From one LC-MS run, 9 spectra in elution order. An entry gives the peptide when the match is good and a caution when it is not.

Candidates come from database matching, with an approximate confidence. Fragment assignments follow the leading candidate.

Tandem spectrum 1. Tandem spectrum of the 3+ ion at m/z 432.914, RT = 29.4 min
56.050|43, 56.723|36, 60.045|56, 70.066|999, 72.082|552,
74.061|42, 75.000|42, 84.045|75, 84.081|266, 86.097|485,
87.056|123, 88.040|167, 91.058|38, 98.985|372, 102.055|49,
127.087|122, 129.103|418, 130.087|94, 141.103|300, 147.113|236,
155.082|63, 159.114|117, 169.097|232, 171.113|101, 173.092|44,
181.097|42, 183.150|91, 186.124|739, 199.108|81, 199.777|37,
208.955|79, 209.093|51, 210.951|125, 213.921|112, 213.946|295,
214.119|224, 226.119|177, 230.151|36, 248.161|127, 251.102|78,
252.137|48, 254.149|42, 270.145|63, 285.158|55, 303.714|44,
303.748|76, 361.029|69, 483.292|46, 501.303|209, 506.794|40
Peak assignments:
y1 +K 147.113
y1++ 74.061
y2 +T 248.161
y5 +PGV 501.303
y10++ 506.794
b2 +NV 214.119
b3 +A 285.158
y1-H2O 129.103
y1-NH3 130.087
y2-H2O 230.151
y5-H2O 483.292
a1 87.056
a2 186.124
internal PG-CO 127.087
internal AP-CO 141.103
internal PG 155.082
internal AP 169.097
internal VA 171.113
internal TA 173.092
internal PT-H2O 181.097
internal PT 199.108
internal APT-H2O 252.137
internal PGV 254.149
internal APT 270.145
Imm-P 70.066
Imm-V 72.082
Imm-K-NH3 84.081
Match: NVAPTANKPGVTK, 90%
Calculated mass: 1295.7197 Da; Bonds covered: 5 of 12; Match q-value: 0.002

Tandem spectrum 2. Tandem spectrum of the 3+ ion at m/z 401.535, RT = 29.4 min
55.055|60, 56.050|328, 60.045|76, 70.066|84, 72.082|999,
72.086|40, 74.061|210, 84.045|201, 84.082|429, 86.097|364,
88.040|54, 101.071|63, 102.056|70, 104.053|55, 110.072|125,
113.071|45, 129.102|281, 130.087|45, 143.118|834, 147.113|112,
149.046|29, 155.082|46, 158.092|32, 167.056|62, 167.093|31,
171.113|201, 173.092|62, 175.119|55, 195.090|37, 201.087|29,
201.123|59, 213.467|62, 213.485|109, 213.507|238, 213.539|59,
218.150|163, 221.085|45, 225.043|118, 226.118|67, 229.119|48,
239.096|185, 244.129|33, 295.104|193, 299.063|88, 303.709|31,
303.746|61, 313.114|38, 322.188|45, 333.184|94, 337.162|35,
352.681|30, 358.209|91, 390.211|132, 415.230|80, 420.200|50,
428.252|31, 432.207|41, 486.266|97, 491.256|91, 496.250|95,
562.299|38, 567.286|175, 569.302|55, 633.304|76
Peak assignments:
y1 +R 175.119
y3 +AS 333.184
y4 +Y 496.250
y5 +A 567.286
y6++ +H 352.681
b2 +AV 171.113
y1-NH3 158.092
a2 143.118
internal AAGH 337.162
Imm-S 60.045
Imm-V 72.082
Imm-E-H2O 84.045
Imm-E 102.056
Imm-H 110.072
Match: AVEAAGHAYASR, 98%
Calculated mass: 1201.5840 Da; Bonds covered: 6 of 11; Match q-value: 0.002
Likely co-fragmented peptide: GLM(+15.99)AGPGGK/2 at m/z 402.21, with y1 147.113, y4 358.209, y5 415.230, y6 486.266, y7 633.304

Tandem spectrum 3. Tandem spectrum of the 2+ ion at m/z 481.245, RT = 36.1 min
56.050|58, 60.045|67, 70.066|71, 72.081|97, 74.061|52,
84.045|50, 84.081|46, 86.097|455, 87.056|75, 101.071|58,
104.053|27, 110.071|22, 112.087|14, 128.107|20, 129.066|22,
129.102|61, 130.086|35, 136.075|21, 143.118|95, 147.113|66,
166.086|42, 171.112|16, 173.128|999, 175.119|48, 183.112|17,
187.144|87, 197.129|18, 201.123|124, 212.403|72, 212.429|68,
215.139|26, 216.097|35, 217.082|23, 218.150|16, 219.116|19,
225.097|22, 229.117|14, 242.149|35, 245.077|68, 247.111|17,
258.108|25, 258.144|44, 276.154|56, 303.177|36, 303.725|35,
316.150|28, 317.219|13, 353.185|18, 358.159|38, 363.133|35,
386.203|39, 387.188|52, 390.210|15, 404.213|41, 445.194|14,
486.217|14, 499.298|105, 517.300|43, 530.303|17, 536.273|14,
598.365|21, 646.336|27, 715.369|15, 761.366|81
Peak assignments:
y1 +K 147.113
y2 +E 276.154
y3 +Q 404.213
y4 +I 517.300
y5 +E 646.336
y6 +D 761.366
b2 +SL 201.123
b3 +D 316.150
b4 +E 445.194
y1-H2O 129.102
y1-NH3 130.086
y2-H2O 258.144
y3-H2O 386.203
y3-NH3 387.188
b2-H2O 183.112
a1 60.045
a2 173.128
internal DE-CO 217.082
internal LD 229.117
internal IQ 242.149
internal DE 245.077
internal QE 258.108
internal LDE 358.159
internal DEIQ 486.217
Imm-E-H2O 84.045
Imm-K-NH3 84.081
Imm-L/I 86.097
Imm-Q 101.071
Match: SLDEIQEK, 99%
Calculated mass: 960.4764 Da; Bonds covered: 6 of 7; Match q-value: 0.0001

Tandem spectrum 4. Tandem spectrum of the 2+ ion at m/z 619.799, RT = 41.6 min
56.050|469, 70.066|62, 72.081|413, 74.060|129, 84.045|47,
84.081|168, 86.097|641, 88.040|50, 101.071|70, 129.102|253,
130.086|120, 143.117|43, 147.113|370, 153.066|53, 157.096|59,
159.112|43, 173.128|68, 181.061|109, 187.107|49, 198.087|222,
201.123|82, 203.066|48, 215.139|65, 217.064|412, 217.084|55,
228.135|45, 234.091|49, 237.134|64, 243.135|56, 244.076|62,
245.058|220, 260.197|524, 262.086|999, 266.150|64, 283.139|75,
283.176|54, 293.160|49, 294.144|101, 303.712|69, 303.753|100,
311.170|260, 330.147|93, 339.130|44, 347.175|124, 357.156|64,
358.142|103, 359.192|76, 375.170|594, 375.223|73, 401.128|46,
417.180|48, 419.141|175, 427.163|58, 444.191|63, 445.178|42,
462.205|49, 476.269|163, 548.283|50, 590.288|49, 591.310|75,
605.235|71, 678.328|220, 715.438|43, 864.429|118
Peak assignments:
y1 +K 147.113
y2 +I 260.197
y3 +D 375.223
y4 +T 476.269
y6 +SD 678.328
y8 +SV 864.429
b2 +M(+15.99)N 262.086
b3 +I 375.170
b4 +S 462.205
y1-H2O 129.102
y1-NH3 130.086
b2-CH4SO 198.087
b2-H2O 244.076
b2-NH3 245.058
b3-CH4SO 311.170
b3-H2O 357.156
b3-NH3 358.142
b4-H2O 444.191
b4-NH3 445.178
a2 234.091
a3 347.175
internal SV-CO 159.112
internal IS-CO 173.128
internal SV 187.107
internal IS 201.123
internal SD 203.066
internal DT 217.084
internal NI 228.135
internal SDTD 419.141
Imm-V 72.081
Imm-T 74.060
Imm-K-NH3 84.081
Imm-L/I 86.097
Imm-D 88.040
Match: M(+15.99)NISVSDTDIK, 99%
Calculated mass: 1237.5860 Da; Bonds covered: 8 of 10; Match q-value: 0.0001

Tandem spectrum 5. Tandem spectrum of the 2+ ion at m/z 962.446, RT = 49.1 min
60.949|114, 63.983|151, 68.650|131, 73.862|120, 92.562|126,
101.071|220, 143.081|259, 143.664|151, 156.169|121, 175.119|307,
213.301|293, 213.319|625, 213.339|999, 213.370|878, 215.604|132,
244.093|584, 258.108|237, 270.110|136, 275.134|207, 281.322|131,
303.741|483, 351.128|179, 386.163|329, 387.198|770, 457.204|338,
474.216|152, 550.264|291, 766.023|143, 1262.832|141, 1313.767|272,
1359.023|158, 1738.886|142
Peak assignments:
y1 +R 175.119
y3 +PD 387.198
y4 +Y 550.264
b2 +AA 143.081
b3 +D 258.108
b4 +Q 386.163
b5 +A 457.204
Imm-Q 101.071
Match: AADQAQASEFINQYPDR, 90%
Calculated mass: 1922.8759 Da; Bonds covered: 7 of 16; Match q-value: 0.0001

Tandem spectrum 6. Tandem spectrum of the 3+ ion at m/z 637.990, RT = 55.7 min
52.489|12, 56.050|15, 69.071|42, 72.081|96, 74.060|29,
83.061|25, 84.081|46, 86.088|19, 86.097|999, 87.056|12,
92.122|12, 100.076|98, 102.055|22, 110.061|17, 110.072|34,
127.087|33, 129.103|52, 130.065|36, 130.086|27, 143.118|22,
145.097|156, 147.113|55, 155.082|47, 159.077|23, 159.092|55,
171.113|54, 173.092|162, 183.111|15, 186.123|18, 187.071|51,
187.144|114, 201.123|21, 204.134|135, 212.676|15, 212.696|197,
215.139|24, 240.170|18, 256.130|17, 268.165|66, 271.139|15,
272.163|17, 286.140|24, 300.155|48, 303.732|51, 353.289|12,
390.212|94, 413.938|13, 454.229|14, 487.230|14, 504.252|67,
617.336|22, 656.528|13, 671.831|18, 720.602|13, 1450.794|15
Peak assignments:
y1 +K 147.113
y1++ 74.060
y2 +G 204.134
y3 +W 390.212
y4 +N 504.252
y5 +I 617.336
b2 +AT 173.092
y1-H2O 129.103
y1-NH3 130.086
y2-H2O 186.123
y4-NH3 487.230
b2-H2O 155.082
b3-H2O 268.165
b5-H2O 454.229
a2 145.097
internal IG-CO 143.118
internal GE-CO 159.077
internal IG 171.113
internal SL-H2O 183.111
internal GE 187.071
internal TI-CO 187.144
internal SL 201.123
internal TI 215.139
internal VGN 271.139
internal GEV 286.140
internal IGE 300.155
Imm-V 72.081
Imm-K-NH3 84.081
Imm-L/I 86.097
Imm-N 87.056
Imm-E 102.055
Imm-H 110.072
Imm-W 159.092
Match: ATIGEVGNSEHSLINWGK, 90%
Calculated mass: 1910.9486 Da; Bonds covered: 6 of 17; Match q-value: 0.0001

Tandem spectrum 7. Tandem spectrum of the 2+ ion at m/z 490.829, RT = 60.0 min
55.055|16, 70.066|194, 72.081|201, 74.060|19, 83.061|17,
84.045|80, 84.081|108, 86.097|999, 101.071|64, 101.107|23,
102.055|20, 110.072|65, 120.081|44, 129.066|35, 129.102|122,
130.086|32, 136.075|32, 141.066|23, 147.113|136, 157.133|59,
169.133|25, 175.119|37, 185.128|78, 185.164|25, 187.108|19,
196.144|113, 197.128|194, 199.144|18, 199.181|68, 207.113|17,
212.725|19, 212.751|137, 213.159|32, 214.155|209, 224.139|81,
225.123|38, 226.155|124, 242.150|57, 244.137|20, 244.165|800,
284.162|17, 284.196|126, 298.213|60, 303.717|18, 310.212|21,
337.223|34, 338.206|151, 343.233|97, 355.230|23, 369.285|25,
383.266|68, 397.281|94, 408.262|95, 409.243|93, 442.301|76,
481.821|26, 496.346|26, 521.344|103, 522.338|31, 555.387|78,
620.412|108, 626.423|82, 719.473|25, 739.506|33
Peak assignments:
y1 +K 147.113
y2 +P 244.165
y3 +V 343.233
y4 +V 442.301
y5 +I 555.387
y6 +A 626.423
y7 +L 739.506
b2 +QL 242.150
b3 +L 355.230
y1-H2O 129.102
y1-NH3 130.086
y2-H2O 226.155
b2-H2O 224.139
b2-NH3 225.123
b3-H2O 337.223
b3-NH3 338.206
b4-H2O 408.262
b4-NH3 409.243
b5-H2O 521.344
b6-H2O 620.412
b7-H2O 719.473
a1 101.071
a2 214.155
p-H2O++ 481.821
internal LA-CO 157.133
internal VP-CO 169.133
internal LA 185.128
internal IV-CO 185.164
internal VP 197.128
internal VV 199.144
internal IV 213.159
internal AIV 284.196
internal LLA 298.213
internal AIVV 383.266
internal LAIV 397.281
Imm-P 70.066
Imm-V 72.081
Imm-Q-NH3 84.045
Imm-K-NH3 84.081
Imm-L/I 86.097
Imm-K 101.107
Match: QLLAIVVPK, 99%
Calculated mass: 979.6430 Da; Bonds covered: 7 of 8; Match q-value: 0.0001

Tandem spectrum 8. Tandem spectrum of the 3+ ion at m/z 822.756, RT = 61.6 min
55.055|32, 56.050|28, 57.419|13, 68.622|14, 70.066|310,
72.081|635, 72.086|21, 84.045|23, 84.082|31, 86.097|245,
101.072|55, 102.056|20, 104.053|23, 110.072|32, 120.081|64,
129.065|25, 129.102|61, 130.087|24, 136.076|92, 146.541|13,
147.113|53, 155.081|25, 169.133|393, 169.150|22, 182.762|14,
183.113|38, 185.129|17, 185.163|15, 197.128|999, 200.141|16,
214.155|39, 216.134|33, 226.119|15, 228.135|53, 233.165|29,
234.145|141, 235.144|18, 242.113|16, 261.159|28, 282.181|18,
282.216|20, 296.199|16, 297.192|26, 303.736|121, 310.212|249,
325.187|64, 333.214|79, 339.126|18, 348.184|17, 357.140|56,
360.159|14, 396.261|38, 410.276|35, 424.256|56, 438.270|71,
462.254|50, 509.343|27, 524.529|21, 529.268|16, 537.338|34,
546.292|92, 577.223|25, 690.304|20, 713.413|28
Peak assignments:
y1 +K 147.113
y2 +S 234.145
y3 +V 333.214
y4 +E 462.254
b2 +AG 129.065
b3 +V 228.135
b4 +P 325.187
b5 +V 424.256
b6 +I 537.338
y1-H2O 129.102
y1-NH3 130.087
y2-H2O 216.134
a2 101.072
a3 200.141
a4 297.192
a5 396.261
a6 509.343
internal PG 155.081
internal VP-CO 169.133
internal AI 185.129
internal VP 197.128
internal PGS 242.113
internal VPV 296.199
internal PVI 310.212
internal PGSD 357.140
internal PGSDGY 577.223
Imm-P 70.066
Imm-V 72.081
Imm-E-H2O 84.045
Imm-K-NH3 84.082
Imm-L/I 86.097
Imm-E 102.056
Imm-H 110.072
Imm-Y 136.076
Match: AGVPVIPGSDGYIHNVDEAIEVSK, 90%
Calculated mass: 2465.2438 Da; Bonds covered: 9 of 23; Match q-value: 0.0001

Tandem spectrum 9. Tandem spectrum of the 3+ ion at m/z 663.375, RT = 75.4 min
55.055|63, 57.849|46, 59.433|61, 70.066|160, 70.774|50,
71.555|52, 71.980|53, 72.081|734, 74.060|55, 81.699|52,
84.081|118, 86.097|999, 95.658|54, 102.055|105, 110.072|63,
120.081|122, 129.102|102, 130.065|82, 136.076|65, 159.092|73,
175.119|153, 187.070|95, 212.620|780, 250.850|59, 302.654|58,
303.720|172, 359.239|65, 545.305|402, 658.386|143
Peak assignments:
y1 +R 175.119
y3 +AI 359.239
y5 +GE 545.305
y6 +I 658.386
internal GE 187.070
Imm-V 72.081
Imm-K-NH3 84.081
Imm-L/I 86.097
Imm-E 102.055
Imm-F 120.081
Match: FDKLEIVSVGELIGEAIR, 60%; else another sequence or form, 40%

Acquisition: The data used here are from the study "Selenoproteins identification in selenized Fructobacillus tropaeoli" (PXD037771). The sample analysed here came from Fructobacillus tropaeoli. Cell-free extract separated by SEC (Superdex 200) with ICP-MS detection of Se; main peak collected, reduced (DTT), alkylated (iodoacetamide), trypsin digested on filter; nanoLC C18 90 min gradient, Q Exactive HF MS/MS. Recorded for this sample: strain: CRL 2034; material: cell-free extract; medium: MRSf; time: 24 h growth; extract: size-exclusion chromatography selenium peak fraction, trypsin digest. enzyme=trypsin. Data were collected with HCD fragmentation on Q Exactive HF.